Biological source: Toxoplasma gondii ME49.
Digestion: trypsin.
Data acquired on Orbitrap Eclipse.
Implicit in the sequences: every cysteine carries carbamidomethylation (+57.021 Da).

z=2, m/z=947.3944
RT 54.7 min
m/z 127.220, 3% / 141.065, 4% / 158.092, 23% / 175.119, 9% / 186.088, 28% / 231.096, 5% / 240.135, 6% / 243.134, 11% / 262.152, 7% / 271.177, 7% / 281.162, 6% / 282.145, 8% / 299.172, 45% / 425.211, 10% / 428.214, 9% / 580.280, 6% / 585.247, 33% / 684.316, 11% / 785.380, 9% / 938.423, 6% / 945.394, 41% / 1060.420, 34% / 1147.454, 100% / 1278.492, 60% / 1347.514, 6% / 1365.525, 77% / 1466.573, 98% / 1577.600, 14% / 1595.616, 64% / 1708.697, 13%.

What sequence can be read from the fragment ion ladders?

With a charge of 2+, the precursor at m/z 947.3944 amounts to 1892.774 Da as a neutral molecule.

y ladder, starting at 19.018 for water plus a proton, read from the C-terminus:
y1 175.119: +156.101 = R
y2 262.152: +87.033 = S
y3 425.211: +163.059 = Y
y4 585.247: +160.036 = C(+57.02)
y5 684.316: +99.069 = V
y7 945.394: +261.078 = possibly C(+57.02) + T, or M(+15.99) + N (order not shown)
y8 1060.420: +115.026 = D
y9 1147.454: +87.034 = S
y10 1278.492: +131.038 = M
y11 1365.525: +87.033 = S
y12 1466.573: +101.048 = T
y13 1595.616: +129.043 = E
y14 1708.697: +113.081 = L/I
Spacing between the final y ion and MH+: 185.08 = possibly A + N, or G + Q (order not shown)

b series | from N-terminus | start H+ (1.007):
b2 186.088: +185.081 = possibly A + N, or G + Q (order not shown)
b3 299.172: +113.084 = L/I
b4 428.214: +129.042 = E

Putting the steps together: [185.081]LETSMSD[261.078]VCYSR. This is not a full sequence. L is written for L/I.

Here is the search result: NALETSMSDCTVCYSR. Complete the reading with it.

NA weighs 185.080, for the gap of 185.081.
C[Carbamidomethyl]T weighs 261.078, for the gap of 261.078.
Total: 1892.770 Da calculated, 1892.774 Da from the precursor.

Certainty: 0.99
Matched peaks: a2 at 158.092 | y1 at 175.119 | b2 at 186.088 | internal ET at 231.096 | internal LE at 243.134 | y2 at 262.152 | a3 at 271.177 | b3-H2O at 281.162 | b3-NH3 at 282.145 | b3 at 299.172 | y3 at 425.211 | b4 at 428.214 | y4 at 585.247 | y5 at 684.316 | y7 at 945.394 | y8 at 1060.420 | y9 at 1147.454 | y10 at 1278.492 | y11-H2O at 1347.514 | y11 at 1365.525 | y12 at 1466.573 | y13-H2O at 1577.600 | y13 at 1595.616 | y14 at 1708.697